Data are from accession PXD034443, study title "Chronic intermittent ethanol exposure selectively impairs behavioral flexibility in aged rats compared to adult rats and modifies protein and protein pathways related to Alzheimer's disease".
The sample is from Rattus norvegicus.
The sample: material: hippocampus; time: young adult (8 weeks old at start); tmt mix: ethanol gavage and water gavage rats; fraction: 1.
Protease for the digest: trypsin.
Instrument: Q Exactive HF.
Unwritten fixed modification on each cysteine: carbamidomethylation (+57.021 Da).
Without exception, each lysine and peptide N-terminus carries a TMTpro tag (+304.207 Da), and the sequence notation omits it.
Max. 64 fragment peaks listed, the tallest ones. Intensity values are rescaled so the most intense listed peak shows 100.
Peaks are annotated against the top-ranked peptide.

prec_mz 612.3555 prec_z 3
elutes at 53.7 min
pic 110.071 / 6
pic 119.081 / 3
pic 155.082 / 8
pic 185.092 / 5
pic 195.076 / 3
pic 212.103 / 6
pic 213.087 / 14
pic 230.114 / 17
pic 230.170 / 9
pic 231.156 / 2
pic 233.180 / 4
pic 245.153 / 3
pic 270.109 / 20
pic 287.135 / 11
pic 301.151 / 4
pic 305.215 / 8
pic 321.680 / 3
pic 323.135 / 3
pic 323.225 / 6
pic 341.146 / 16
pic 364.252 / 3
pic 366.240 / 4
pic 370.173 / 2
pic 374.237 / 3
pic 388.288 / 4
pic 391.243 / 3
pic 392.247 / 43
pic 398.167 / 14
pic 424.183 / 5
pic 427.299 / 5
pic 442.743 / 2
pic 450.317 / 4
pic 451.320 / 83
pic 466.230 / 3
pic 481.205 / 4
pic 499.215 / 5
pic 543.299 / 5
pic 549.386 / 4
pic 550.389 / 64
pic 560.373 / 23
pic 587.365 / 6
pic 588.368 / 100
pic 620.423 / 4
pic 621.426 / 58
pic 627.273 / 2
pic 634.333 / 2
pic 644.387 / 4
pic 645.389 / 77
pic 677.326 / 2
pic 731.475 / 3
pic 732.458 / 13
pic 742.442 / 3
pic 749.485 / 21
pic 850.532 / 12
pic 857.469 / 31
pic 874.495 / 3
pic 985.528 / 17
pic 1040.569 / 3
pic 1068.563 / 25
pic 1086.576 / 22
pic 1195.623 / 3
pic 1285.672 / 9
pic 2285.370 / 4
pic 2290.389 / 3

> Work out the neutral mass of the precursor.
A neutral mass of 1834.045 Da follows from (m/z − 1.00728) × 3.

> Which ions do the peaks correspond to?
y1 +K	451.320
y2 +V	550.389
y3 +A	621.426
y4 +Q	749.485
y5 +T	850.532
b1 +S	392.247
b3 +PV	588.368
b4 +G	645.389
b5 +P	742.442
b6 +D	857.469
b7 +Q	985.528
b8 +T	1086.576
b10 +QA	1285.672
y4-H2O	731.475
y4-NH3	732.458
b8-H2O	1068.563
a1	364.252
a3	560.373
int(GP)	155.082
int(PD-CO)	185.092
int(QT-H2O)	212.103
int(PD)	213.087
int(QT)	230.114
int(GPD)	270.109
int(TQA)	301.151
int(PDQ)	341.146
int(GPDQ)	398.167
int(PVGPD)	466.230
tag ion	305.215

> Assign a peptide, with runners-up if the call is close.
SPVGPDQTQAVK (0.99)

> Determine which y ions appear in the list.
y1, y2, y3, y4 and y5.

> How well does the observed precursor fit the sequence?
The calculated m/z comes out at 612.3555, for an error of +0.1 ppm.

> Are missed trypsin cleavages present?
The peptide contains none.

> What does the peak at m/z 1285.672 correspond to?
That peak, m/z 1285.672, is b10: the first 10 residues (SPVGPDQTQA), charge 1+.